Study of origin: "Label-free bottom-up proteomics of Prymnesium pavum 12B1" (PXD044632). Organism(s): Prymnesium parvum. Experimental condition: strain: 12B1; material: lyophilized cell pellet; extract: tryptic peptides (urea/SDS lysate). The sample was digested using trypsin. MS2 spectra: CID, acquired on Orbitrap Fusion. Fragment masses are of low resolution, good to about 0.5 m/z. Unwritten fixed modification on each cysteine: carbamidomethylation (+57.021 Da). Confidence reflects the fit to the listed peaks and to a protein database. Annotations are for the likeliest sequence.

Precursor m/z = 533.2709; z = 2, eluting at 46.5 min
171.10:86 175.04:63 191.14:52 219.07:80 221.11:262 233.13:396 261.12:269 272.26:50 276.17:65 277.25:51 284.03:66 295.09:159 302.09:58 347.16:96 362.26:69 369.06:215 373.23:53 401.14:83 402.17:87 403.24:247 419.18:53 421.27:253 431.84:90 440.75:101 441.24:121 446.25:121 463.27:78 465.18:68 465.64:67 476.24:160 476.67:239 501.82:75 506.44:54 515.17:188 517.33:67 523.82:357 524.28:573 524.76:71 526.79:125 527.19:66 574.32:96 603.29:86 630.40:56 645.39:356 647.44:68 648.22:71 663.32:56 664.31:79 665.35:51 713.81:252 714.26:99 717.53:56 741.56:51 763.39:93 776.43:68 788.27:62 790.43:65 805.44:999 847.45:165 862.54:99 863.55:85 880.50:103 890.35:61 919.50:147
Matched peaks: y2 +EK (276.17); y3 +A (347.16); y4 +V (446.25); y5 +Q (574.32); y6 +A (645.39); y7 +C (805.44); y8^2 +F (476.67); b2 +LF (261.12); b3 +C (421.27); b7 (790.43); b8 +E (919.50); b3-H2O (403.24); b5-NH3 (603.29); a2 (233.13); prec-H2O^2 (524.28)
Call: LFCAQVAEK, probability 0.99
Chemical formula: C47H76N12O14S
Calculated mass: 1064.5325 Da
Explained intensity: 46%
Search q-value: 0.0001
From protein: Short/branched chain specific acyl-CoA dehydrogenase, mitochondrial (AB1Y20_020457, A0AB34JTG9)
Position in protein: 349-357
Taxon: Prymnesium parvum
Observed mass: 1064.527 Da